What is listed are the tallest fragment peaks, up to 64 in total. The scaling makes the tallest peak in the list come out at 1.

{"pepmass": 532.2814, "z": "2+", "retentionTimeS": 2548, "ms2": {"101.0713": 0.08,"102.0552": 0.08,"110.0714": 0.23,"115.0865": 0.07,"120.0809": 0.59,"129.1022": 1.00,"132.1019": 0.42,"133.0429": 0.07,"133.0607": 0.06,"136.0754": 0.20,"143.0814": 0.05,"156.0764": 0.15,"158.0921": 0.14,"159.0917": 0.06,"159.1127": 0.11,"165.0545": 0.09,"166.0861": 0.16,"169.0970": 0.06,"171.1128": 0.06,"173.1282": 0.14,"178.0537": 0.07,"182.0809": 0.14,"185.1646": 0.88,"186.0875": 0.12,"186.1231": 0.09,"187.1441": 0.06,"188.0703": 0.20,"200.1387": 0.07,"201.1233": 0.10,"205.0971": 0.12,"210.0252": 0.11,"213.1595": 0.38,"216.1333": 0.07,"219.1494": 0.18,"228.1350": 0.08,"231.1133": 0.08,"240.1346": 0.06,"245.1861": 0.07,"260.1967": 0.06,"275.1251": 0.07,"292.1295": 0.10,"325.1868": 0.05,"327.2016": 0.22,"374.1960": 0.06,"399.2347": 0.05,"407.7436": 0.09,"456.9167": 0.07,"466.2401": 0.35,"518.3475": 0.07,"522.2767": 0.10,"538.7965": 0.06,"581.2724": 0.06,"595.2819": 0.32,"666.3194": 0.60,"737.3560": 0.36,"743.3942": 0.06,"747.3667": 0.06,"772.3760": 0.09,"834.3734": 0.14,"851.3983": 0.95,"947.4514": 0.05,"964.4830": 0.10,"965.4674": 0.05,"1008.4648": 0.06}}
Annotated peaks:
166.0861 y1
466.2401 y4
595.2819 y5
666.3194 y6
737.3560 y7
851.3983 y8
964.4830 y9
213.1595 b2
327.2016 b3
834.3734 y8-NH3
947.4514 y9-NH3
185.1646 a2
115.0865 int AA-CO
143.0814 int AA
158.0921 int NA-CO
186.0875 int NA
200.1387 int LN-CO
228.1350 int LN
102.0552 E immonium
120.0809 F immonium
Top hit: VLNAAEGRSF (secure)
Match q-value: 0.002; From protein: Dual specificity protein phosphatase 3 (DUSP3, P51452); Location: 59-68; Taxon: Homo sapiens; Neutral mass: 1062.548 Da; Order not fixed by the main ion series: G7-S9

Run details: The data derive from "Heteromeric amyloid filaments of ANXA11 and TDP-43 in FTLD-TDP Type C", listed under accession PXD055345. The analysed material came from Homo sapiens. Recorded for this sample: material: prefrontal cortex, sarkosyl-insoluble filament extract; clinical group: FTLD-TDP type C; extract: sarkosyl-insoluble, chymotrypsin digest; fraction: 2. Enzymatic digestion was performed using chymotrypsin. The instrument was Q Exactive Plus, and the fragmentation method was HCD.